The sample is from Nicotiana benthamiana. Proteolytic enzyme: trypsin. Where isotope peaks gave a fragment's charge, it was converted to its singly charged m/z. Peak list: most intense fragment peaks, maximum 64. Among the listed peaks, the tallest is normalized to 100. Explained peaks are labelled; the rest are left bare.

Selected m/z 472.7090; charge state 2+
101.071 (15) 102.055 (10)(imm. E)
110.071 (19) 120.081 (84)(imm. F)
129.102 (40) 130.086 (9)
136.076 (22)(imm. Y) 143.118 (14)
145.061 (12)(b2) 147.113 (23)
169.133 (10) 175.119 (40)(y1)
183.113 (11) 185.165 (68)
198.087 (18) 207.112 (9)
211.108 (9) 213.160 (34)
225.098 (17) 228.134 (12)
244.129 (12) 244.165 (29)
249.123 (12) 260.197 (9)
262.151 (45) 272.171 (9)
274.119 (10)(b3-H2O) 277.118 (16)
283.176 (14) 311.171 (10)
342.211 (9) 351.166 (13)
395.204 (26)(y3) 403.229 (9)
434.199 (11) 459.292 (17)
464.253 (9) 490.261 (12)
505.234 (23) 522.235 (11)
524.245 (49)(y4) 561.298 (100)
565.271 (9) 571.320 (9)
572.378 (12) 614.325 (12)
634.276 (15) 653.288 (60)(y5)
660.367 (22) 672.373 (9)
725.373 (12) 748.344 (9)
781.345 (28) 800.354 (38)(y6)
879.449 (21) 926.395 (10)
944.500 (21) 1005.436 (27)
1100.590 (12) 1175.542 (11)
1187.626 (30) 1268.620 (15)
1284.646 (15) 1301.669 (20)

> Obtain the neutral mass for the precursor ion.
By the relation M = (m/z − 1.00728) × 2, M is 943.403 Da.

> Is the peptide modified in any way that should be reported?
Modifications to report: none.

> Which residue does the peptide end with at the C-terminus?
R, that is, arginine.

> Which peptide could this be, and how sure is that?
GSFEEGYR, probability 99%

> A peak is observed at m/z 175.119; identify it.
m/z 175.119 is due to y1, that is, the last residue (R), charge 1+.

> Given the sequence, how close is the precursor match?
Calculation gives m/z 472.7091, hence an error of -0.1 ppm.

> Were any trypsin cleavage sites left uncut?
Count: 0.

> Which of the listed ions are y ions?
y1, y3, y4, y5 and y6.